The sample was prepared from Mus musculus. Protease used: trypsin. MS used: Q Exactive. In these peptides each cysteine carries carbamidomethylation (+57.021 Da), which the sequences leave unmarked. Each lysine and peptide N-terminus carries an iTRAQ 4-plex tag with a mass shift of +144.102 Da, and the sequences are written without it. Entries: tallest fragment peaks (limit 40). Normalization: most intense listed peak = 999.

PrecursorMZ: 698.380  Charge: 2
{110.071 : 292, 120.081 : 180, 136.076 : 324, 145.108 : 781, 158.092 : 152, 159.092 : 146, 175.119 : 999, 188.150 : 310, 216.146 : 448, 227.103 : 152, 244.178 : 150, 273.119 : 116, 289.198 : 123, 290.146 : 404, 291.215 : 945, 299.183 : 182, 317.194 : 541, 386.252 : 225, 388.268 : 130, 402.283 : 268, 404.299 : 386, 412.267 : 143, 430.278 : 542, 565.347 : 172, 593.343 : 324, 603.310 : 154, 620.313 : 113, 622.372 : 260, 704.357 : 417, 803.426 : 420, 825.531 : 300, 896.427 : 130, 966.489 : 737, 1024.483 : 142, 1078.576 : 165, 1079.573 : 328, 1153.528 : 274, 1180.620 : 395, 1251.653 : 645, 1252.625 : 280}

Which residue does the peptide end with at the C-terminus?
It is arginine (R).

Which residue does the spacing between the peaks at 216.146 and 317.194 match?
For a gap of 101.048, the match is threonine (T), with residue mass 101.048.

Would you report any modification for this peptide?
No, none to report.

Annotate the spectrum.
175.119 = y1+; 145.108 = intact tag; 966.489 = y8+; 430.278 = b3+; 317.194 = b2+; 216.146 = b1+; 803.426 = y7+; 704.357 = y6+; 290.146 = y2+; 1180.620 = y10+; 1079.573 = y9+; 136.076 = imm. Y; 593.343 = b4+; 188.150 = a1+; 402.283 = a3+; 299.183 = b2-H2O+; 565.347 = a4+; 603.310 = y5+; 158.092 = y1-NH3+; 412.267 = b3-H2O+; 289.198 = a2+; 273.119 = y2-NH3+

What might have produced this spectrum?
ATLYVTAIEDR
ID confidence: 99%

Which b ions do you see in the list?
b1, b2, b3 and b4.

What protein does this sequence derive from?
Protein arginine N-methyltransferase 1 (Prmt1, Q9JIF0), residues 196 to 206.

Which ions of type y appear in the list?
y1, y2, y5, y6, y7, y8, y9 and y10.